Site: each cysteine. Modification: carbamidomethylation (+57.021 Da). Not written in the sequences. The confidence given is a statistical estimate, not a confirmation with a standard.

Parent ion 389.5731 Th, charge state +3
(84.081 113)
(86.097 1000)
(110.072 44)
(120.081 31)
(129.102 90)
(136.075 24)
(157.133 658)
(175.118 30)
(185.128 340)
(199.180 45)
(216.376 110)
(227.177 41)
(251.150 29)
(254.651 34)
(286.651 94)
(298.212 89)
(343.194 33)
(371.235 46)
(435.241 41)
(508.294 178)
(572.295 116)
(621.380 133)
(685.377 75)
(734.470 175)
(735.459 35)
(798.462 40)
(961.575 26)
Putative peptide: ALAILLHLM(ox)R, near certain, 98%
Molecular formula: C53H95N15O12S; Monoisotopic mass: 1165.7005 Da; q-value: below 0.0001; From protein: Glucan 1,6-alpha-glucosidase (dexB, Q99040); Taxon: Streptococcus mutans; Precursor neutral mass: 1165.697 Da; Order not fixed by the main ion series: A1-L2, A3-I4, L8-M9
Fragment annotation:
* 86.10 = Imm-L/I
* 110.07 = Imm-H
* 157.13 = a2
* 175.12 = y1
* 185.13 = b2
* 199.18 = int IL-CO
* 227.18 = int IL
* 251.15 = int LH
* 254.65 = y4-CH4SO++
* 286.65 = y4++
* 298.21 = int LAI
* 343.19 = y5++
* 435.24 = y3
* 508.29 = y4-CH4SO
* 572.30 = y4
* 621.38 = y5-CH4SO
* 685.38 = y5
* 734.47 = y6-CH4SO
* 798.46 = y6

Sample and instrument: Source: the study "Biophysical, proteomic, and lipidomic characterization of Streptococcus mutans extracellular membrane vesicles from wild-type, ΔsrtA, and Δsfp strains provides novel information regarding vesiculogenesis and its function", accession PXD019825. Organism: Streptococcus mutans serotype C. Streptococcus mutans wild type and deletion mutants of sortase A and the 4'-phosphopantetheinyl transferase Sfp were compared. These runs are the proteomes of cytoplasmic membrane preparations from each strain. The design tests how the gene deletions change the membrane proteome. Recorded for this sample: material: cytoplasmic membrane; medium: Terleckyj defined medium; genotype: srtA deletion. Protease used: trypsin. Spectrometer: Q Exactive HF.